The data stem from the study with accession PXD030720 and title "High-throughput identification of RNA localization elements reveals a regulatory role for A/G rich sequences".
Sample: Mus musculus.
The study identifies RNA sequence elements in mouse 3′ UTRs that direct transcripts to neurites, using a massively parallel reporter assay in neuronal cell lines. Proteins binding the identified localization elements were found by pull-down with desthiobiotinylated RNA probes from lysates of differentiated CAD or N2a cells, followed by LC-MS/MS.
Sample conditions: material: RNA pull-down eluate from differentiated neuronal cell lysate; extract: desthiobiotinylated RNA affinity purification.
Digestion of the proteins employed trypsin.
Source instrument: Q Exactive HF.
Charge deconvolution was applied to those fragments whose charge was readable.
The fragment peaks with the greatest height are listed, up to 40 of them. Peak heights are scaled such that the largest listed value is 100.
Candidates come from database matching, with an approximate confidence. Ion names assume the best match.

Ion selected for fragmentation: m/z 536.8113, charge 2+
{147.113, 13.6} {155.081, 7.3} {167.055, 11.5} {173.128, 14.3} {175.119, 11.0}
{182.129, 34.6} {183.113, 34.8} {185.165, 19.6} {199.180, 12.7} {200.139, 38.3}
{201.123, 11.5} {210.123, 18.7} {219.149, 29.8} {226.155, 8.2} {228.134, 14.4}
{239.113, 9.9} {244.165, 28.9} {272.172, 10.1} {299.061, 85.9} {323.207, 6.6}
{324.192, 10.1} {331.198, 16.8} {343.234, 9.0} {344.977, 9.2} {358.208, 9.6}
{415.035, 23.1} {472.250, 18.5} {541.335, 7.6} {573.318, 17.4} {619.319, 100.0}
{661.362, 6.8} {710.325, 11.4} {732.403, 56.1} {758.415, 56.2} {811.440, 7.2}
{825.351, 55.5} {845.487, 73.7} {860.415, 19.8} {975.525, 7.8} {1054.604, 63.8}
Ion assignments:
* 619.32 = y5+
* 845.49 = y7+
* 732.40 = y6+
* 200.14 = a2+
* 244.17 = y2+
* 210.12 = b2-H2O+
* 472.25 = y4+
* 228.13 = b2+
* 147.11 = y1+
* 324.19 = b3-NH3+
* 358.21 = y3+
* 226.16 = y2-H2O+
* 811.44 = b7-H2O+
* 323.21 = b3-H2O+
Call: QVLLFNNPK (prob. 0.99)
Calculated monoisotopic mass: 1071.6077 Da
Precursor mass error: +0.3 ppm
Bonds covered: 7 of 8
Observed mass: 1071.608 Da
Order not fixed by the main ion series: Q1-V2